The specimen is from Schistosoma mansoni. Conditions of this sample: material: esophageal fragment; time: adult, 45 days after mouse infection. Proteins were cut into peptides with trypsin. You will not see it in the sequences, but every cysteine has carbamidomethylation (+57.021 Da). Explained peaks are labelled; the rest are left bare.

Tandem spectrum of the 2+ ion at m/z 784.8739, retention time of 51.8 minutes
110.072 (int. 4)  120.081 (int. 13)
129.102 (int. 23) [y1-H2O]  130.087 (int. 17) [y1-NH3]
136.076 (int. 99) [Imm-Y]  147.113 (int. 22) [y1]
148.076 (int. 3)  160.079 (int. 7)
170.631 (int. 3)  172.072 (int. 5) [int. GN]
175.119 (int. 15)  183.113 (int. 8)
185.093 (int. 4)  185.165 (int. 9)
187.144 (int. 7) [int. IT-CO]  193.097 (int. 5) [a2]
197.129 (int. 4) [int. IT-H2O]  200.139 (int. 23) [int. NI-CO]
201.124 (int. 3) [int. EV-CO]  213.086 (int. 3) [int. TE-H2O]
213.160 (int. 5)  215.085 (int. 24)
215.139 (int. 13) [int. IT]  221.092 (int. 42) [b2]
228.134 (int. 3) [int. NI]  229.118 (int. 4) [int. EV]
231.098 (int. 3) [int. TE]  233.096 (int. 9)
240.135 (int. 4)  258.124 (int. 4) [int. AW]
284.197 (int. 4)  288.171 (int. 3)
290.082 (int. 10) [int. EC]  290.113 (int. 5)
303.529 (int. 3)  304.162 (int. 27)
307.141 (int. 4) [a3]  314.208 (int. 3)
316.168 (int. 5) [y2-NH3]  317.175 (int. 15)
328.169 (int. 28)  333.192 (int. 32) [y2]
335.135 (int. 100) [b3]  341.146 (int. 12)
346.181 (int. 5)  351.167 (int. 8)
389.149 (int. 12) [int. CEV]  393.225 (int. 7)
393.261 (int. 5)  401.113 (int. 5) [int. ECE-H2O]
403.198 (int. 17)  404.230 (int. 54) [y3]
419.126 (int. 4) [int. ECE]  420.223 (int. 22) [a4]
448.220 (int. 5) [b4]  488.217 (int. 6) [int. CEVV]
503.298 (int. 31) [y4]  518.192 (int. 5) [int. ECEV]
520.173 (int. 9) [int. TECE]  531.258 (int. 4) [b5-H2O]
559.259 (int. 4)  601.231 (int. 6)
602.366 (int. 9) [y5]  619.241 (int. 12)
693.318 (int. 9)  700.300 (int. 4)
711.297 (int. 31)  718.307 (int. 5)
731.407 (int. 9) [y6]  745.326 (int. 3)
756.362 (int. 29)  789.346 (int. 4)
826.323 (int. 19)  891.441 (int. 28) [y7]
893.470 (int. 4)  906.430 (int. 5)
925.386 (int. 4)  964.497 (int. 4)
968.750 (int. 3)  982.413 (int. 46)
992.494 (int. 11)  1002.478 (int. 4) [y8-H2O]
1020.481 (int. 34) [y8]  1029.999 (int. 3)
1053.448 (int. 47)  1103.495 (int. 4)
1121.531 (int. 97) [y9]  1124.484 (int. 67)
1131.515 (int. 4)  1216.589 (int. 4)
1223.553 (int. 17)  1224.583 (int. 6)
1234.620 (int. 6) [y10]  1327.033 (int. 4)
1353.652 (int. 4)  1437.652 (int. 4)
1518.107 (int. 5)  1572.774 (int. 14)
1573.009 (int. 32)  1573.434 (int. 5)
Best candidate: YGNITECEVVAWK (very high)
Chemical formula: C70H105N17O22S; Error: -0.5 ppm; Matched intensity: 54%; Bond coverage: 11 of 12; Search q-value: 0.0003; Protein's organism: Schistosoma mansoni; Order not shown by the fragments: Y1-G2